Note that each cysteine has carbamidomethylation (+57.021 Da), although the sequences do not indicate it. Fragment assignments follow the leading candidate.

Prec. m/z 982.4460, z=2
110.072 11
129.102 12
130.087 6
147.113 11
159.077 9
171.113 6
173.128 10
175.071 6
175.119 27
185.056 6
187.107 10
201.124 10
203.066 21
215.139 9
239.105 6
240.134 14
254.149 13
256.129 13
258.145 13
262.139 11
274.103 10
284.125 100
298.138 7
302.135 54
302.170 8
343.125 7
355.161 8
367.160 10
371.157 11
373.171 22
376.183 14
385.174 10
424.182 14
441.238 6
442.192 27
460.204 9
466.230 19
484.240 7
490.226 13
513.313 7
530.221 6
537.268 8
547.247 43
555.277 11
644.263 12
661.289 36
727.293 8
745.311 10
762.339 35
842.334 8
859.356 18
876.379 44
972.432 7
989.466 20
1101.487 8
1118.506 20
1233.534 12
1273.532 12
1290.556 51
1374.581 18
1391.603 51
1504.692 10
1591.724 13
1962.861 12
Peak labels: {"129.102": "y1-H2O", "130.087": "y1-NH3", "147.113": "y1", "159.077": "int(AS)", "171.113": "int(VA)", "173.128": "int(SL-CO)", "175.071": "a2", "185.056": "b2-H2O", "187.107": "int(SV)", "201.124": "int(SL)", "203.066": "b2", "215.139": "int(LT)", "240.134": "int(SVA-H2O)", "258.145": "int(SVA)", "262.139": "y2", "274.103": "int(TGD)", "284.125": "b3-H2O", "302.135": "b3", "302.170": "int(SLT)", "355.161": "b4-H2O", "373.171": "b4", "376.183": "y3", "442.192": "b5-H2O", "460.204": "b5", "490.226": "y4", "530.221": "y5-NH3", "547.247": "y5", "555.277": "b6-H2O", "644.263": "y6-NH3", "661.289": "y6", "745.311": "y7-NH3", "762.339": "y7", "859.356": "y8-NH3", "876.379": "y8", "972.432": "y9-NH3", "989.466": "y9", "1101.487": "y10-NH3", "1118.506": "y10", "1233.534": "y11", "1273.532": "y12-NH3", "1290.556": "y12", "1374.581": "y13-NH3", "1391.603": "y13", "1504.692": "y14", "1591.724": "y15"}
Proposed peptide: DSVASLTGDELNTNGNNDK (99%)
Modifications: none
Molecular formula: C77H126N24O36
Monoisotopic mass: 1962.8767 Da
Precursor error: +0.4 ppm
Share of listed intensity explained: 81%
Species: Spodoptera frugiperda

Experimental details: The study's record names Spodoptera frugiperda and Trichoplusia ni. Sample conditions: strain: Sf21; material: cells; extract: tryptic peptides, high pH reversed-phase prefractionated; method: MaxQuant Andromeda peak list, HCD FTMS. Digestion protease: trypsin. Fragment m/z values are singly charged equivalents where a charge could be assigned, and as recorded otherwise.